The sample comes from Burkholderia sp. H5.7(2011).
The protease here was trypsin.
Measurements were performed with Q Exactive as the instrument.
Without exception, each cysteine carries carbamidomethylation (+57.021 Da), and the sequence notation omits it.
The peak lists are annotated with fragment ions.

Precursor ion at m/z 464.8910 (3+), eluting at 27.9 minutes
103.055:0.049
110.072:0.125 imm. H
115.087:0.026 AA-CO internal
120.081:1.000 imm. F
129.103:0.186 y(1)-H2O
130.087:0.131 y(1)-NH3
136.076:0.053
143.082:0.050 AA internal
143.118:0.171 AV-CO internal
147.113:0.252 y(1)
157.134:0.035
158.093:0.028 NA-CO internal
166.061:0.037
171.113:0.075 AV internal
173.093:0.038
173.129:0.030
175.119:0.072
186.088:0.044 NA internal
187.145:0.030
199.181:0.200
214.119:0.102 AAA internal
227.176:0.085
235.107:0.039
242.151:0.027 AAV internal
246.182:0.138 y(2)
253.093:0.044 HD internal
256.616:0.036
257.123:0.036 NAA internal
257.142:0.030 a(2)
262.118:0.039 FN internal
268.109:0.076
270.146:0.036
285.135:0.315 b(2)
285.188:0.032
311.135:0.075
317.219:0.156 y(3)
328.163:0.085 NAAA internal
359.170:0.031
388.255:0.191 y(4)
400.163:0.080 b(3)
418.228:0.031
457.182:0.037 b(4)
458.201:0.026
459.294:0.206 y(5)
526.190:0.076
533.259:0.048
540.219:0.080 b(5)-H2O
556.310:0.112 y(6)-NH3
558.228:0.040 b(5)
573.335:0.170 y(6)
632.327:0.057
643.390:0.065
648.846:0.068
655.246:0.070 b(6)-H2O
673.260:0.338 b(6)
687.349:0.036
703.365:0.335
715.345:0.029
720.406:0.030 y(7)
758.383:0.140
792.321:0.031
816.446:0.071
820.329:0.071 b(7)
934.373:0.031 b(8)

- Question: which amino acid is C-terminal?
  Lysine [K].

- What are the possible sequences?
  FHDGTDFNAAAVK
Confidence in the match: 99%

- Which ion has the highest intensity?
  You are looking at imm. F at m/z 120.081, which corresponds to the immonium ion of phenylalanine.